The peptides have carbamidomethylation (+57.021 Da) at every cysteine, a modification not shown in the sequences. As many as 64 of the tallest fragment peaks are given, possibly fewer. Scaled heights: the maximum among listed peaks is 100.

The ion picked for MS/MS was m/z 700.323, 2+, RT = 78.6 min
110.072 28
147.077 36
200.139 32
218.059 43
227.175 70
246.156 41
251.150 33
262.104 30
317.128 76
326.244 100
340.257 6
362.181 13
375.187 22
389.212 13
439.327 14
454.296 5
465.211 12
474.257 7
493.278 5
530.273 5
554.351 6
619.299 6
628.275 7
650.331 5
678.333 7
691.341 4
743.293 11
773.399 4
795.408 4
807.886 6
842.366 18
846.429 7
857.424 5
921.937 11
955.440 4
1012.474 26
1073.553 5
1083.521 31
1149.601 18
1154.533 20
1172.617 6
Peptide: CGVAGLVDYCASK [firm, 99%]
Chemical formula: C58H94N16O20S2; From protein: Protein dhs-3 (dhs-3, A5JYX5); Position in protein: 182-194; Species: Caenorhabditis elegans
Peaks accounted for:
b2	218.059
b3	317.128
y4	465.211
y5	628.275
y6	743.293
y7	842.366
y8	955.440
y9	1012.474
y10	1083.521

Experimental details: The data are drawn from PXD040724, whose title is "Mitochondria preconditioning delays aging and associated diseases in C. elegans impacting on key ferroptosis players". This one is from Caenorhabditis elegans. Sample conditions: material: whole worms; extract: tryptic digest of worm lysate. Cleaved with trypsin. MS/MS acquired on Q Exactive.